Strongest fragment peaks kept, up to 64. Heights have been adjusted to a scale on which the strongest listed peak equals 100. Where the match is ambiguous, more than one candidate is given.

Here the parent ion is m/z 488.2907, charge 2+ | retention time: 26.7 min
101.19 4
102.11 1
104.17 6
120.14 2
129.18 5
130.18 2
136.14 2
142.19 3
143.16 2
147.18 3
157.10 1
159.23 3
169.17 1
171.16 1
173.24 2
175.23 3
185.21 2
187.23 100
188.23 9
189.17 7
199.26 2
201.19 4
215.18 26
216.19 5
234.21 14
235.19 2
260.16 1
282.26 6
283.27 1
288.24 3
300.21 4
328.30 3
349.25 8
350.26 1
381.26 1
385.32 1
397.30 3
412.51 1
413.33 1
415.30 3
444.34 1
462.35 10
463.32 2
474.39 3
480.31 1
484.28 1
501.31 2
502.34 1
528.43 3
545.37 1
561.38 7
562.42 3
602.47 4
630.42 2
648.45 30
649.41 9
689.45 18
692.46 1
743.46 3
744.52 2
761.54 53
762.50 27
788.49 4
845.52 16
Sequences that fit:
- TIISVLDSK [0.99]
PTMs: none; Formula: C43H78N10O15; Error: +2.1 ppm; Bond coverage: 7 of 8; Source protein: phenylalanine--tRNA ligase (Nmar_1488, A9A4T0); Location: 399-407; Organism: Nitrosopumilus maritimus; Neutral mass: 974.567 Da
Peaks accounted for: 147.18: y1 | 234.21: y2 | 349.25: y3 | 462.35: y4 | 561.38: y5 | 648.45: y6 | 761.54: y7 | 215.18: b2 | 328.30: b3 | 415.30: b4 | 129.18: y1-H2O | 743.46: y7-H2O | 397.30: b4-H2O | 187.23: a2 | 300.21: a3 | 350.26: y3+i | 463.32: y4+i | 562.42: y5+i | 649.41: y6+i | 762.50: y7+i

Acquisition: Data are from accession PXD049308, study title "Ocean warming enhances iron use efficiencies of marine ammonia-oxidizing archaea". The sample was prepared from Nitrosopumilus maritimus SCM1. Conditions of this sample: strain: SCM1; material: whole cells; medium: trace metal clean medium with 1 mM ammonia. Digest: trypsin. Tandem mass spectra were obtained on Orbitrap Fusion. The fragment scans are low resolution (about ±0.5 m/z).